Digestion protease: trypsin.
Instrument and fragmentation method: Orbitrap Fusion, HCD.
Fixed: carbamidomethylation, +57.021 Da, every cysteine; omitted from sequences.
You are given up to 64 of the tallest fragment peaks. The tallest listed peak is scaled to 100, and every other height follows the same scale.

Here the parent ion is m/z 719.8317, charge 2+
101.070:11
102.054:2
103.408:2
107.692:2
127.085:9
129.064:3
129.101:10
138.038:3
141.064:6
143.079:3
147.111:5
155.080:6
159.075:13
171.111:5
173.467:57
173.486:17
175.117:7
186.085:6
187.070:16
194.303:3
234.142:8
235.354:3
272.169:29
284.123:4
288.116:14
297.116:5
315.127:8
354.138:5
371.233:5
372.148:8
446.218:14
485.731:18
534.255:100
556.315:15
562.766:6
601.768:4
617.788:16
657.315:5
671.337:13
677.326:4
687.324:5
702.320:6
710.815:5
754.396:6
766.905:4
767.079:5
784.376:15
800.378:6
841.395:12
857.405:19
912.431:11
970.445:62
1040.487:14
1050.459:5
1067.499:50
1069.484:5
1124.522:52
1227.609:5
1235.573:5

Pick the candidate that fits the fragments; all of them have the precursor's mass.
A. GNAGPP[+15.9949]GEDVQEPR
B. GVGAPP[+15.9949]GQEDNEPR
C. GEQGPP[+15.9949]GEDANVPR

C, peptide GEQGPP[+15.9949]GEDANVPR.

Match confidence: highly likely, 90%
Matched peaks: 175.117 [y1] | 272.169 [y2] | 371.233 [y3] | 556.315 [y5] | 671.337 [y6] | 800.378 [y7] | 857.405 [y8] | 970.445 [y9] | 485.731 [y9++] | 1067.499 [y10] | 534.255 [y10++] | 1124.522 [y11] | 562.766 [y11++] | 187.070 [b2] | 315.127 [b3] | 372.148 [b4] | 617.788 [y12-H2O++] | 297.116 [b3-H2O] | 354.138 [b4-H2O] | 159.075 [a2] | 710.815 [precursor-H2O++] | 127.085 [GP-CO internal] | 155.080 [GP internal] | 186.085 [QG internal] | 101.070 [imm. Q] | 102.054 [imm. E]